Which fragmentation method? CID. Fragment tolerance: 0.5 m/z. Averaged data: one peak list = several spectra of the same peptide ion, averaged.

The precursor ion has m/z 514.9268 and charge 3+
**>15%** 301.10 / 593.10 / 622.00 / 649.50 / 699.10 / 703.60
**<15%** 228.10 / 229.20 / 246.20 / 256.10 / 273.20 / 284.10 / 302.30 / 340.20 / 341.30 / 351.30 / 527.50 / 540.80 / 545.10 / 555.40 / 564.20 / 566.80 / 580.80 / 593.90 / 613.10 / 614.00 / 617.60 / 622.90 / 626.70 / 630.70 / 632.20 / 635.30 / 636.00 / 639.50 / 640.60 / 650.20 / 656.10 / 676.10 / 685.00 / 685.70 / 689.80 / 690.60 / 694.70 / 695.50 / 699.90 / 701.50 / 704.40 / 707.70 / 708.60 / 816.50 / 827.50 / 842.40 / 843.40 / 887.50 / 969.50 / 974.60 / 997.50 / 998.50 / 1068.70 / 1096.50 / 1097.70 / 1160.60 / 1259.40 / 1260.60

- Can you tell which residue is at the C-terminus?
  K = lysine.

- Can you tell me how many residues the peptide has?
  A total of 14 residues.

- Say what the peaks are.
  246.20 -> y2 +VK, 701.50 -> y6, 351.30 -> y6 2+, 816.50 -> y7 +D, 887.50 -> y8 +A, 974.60 -> y9 +S, 622.00 -> y12 2+ +GPN, 703.60 -> y13 2+ +Y, 301.10 -> b2 +HY, 842.40 -> b8, 564.20 -> b10 2+ +RE, 649.50 -> b12 2+ +GI, 699.10 -> b13 2+ +V, 340.20 -> b3-H2O, 593.10 -> b11 2+ or y11 2+, 843.40 -> b8 13C

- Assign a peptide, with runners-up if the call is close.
  HYGPNSADREGIVK
Confidence in the match: 99%

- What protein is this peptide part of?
  Probable delta-1-pyrroline-5-carboxylate dehydrogenase (SPBC24C6.04, O74766), residues 19 to 32.

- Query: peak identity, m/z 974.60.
  m/z: 974.60 | Ion: y9 | Description: the last 9 residues (SADREGIVK), charge 1+